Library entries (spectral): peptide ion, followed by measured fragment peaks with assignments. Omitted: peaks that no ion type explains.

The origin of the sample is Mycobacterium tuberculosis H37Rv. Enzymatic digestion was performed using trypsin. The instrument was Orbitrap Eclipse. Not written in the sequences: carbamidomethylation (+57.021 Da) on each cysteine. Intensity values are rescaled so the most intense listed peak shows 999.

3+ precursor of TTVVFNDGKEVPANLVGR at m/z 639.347
  120.080:577 <immonium F>
  175.105:116 <a_2>
  175.118:248 <y_1>
  185.091:156 <b_2-H2O>
  203.101:175 <b_2>
  232.139:111 <y_2>
  284.159:373 <b_3-H2O>
  363.714:198 <y_7++>
  558.331:147 <y_5>
  684.853:107 <y_13++>
  726.419:999 <y_7>
  807.930:146 <y_15++>
  808.427:230 <y_15++ isotope>
  825.497:122 <y_8>
  857.459:143 <y_16++>
  857.956:256 <y_16++ isotope>
  954.518:198 <y_9>
  1091.528:109 <b_10>
Match confidence: 0.99